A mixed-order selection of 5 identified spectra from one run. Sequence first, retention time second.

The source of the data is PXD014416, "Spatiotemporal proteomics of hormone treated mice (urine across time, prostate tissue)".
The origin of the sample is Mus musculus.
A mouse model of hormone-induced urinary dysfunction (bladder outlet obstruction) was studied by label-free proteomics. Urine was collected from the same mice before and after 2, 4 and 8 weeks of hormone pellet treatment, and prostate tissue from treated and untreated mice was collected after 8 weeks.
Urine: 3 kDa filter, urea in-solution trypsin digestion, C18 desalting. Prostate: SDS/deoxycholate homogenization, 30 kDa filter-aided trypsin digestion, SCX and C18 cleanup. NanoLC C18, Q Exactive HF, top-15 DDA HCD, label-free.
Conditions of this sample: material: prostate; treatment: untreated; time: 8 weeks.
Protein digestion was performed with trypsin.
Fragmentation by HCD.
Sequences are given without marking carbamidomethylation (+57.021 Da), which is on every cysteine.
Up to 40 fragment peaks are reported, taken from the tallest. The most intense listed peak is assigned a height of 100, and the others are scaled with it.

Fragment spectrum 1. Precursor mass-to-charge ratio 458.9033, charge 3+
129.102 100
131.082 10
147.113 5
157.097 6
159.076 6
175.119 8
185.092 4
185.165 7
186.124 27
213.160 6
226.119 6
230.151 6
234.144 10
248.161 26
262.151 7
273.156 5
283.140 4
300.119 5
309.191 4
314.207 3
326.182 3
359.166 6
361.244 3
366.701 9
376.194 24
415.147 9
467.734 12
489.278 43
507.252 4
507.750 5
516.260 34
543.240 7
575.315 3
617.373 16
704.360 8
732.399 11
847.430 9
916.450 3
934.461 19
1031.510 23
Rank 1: ASGKPSDDKLNSR
Probability correct: 99%
Ions assigned:
| m/z | ion |
|---|---|
| 489.278 | y4 |
| 516.260 | y9^2 |
| 186.124 | internal GK |
| 376.194 | y3 |
| 1031.510 | y9 |
| 934.461 | y8 |
| 617.373 | y5 |
| 467.734 | y8^2 |
| 732.399 | y6 |
| 131.082 | a2 |
| 415.147 | internal PSDD |
| 847.430 | y7 |
| 366.701 | y6^2 |
| 175.119 | y1 |
| 543.240 | internal PSDDK |
| 262.151 | y2 |
| 157.097 | internal PS-CO |
| 159.076 | b2 |
| 359.166 | y3-NH3 |
| 507.750 | y9-NH3^2 |
| 300.119 | internal PSD |
| 273.156 | internal SGK |
| 185.092 | internal PS |
| 507.252 | y9-H2O^2 |
| 309.191 | y5^2 |
| 326.182 | b4-H2O |
| 916.450 | y8-H2O |
Eluted at 10.5 min

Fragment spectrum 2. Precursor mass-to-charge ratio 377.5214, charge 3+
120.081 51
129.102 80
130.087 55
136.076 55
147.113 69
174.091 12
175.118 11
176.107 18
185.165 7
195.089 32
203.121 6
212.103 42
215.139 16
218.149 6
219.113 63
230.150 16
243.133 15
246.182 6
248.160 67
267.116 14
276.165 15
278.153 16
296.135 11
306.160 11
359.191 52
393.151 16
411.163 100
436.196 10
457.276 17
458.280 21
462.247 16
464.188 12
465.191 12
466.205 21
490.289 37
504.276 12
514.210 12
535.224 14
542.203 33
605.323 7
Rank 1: HGTDMVIETK
Probability correct: 99%
Ions assigned:
| m/z | ion |
|---|---|
| 411.163 | b4 |
| 129.102 | y1-H2O |
| 147.113 | y1 |
| 248.160 | y2 |
| 130.087 | y1-NH3 |
| 359.191 | y3-H2O |
| 490.289 | y4 |
| 542.203 | b5 |
| 195.089 | b2 |
| 393.151 | b4-H2O |
| 215.139 | internal IE-CO |
| 230.150 | y2-H2O |
| 243.133 | internal IE |
| 514.210 | a5 |
| 296.135 | b3 |
Eluted at 21.1 min

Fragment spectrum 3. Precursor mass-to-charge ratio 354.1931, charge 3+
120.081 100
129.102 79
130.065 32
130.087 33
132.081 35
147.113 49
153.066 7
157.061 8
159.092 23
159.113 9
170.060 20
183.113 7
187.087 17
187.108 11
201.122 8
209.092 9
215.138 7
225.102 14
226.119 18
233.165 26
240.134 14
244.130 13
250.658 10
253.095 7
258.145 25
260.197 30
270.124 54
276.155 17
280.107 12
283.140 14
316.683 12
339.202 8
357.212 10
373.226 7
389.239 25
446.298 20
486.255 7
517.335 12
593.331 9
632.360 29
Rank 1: EWLDKIEK
Probability correct: 99%
Ions assigned:
| m/z | ion |
|---|---|
| 129.102 | y1-H2O |
| 147.113 | y1 |
| 130.087 | y1-NH3 |
| 632.360 | y5 |
| 258.145 | y2-H2O |
| 389.239 | y3 |
| 159.092 | imm(W) |
| 276.155 | y2 |
| 517.335 | y4 |
| 316.683 | y5^2 |
| 357.212 | internal LDK |
| 250.658 | y4-NH3^2 |
| 373.226 | y6^2 |
| 486.255 | internal DKIE |
Eluted at 43.3 min

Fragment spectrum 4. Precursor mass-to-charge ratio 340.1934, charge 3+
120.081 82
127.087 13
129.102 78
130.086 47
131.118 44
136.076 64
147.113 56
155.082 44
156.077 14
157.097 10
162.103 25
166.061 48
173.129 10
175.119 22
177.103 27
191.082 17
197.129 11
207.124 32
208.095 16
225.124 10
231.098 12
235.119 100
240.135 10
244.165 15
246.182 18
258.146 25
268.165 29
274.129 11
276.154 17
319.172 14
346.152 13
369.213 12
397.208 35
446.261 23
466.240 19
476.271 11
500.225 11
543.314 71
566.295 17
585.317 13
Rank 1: LQPHPGLEK
Probability correct: 99%
Ions assigned:
| m/z | ion |
|---|---|
| 129.102 | y1-H2O |
| 543.314 | y5 |
| 147.113 | y1 |
| 130.086 | y1-NH3 |
| 397.208 | internal PGLE |
| 268.165 | internal PGL |
| 258.146 | y2-H2O |
| 446.261 | y4 |
| 276.154 | y2 |
| 225.124 | b2-NH3 |
Eluted at 18.2 min

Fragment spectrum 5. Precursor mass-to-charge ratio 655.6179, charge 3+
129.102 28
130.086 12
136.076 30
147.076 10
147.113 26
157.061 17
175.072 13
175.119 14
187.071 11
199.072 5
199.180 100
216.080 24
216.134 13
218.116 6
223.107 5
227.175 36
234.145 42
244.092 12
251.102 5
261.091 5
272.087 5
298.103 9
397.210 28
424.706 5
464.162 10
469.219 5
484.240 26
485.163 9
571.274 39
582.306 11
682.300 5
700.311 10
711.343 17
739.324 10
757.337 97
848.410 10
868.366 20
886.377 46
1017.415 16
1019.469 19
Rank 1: IISSSSDGSNMEGESSYSK
Probability correct: 99%
Ions assigned:
| m/z | ion |
|---|---|
| 199.180 | a2 |
| 757.337 | y7 |
| 886.377 | y8 |
| 234.145 | y2 |
| 571.274 | y5 |
| 227.175 | b2 |
| 136.076 | imm(Y) |
| 397.210 | y3 |
| 129.102 | y1-H2O |
| 484.240 | y4 |
| 147.113 | y1 |
| 868.366 | y8-H2O |
| 157.061 | internal SS-H2O |
| 1017.415 | y9 |
| 216.134 | y2-H2O |
| 175.072 | internal SS |
| 130.086 | y1-NH3 |
| 187.071 | internal EG |
| 739.324 | y7-H2O |
| 700.311 | y6 |
| 147.076 | internal SS-CO |
| 682.300 | y6-H2O |
| 223.107 | internal SY-CO |
| 261.091 | internal ME |
| 251.102 | internal SY |
Eluted at 30.4 min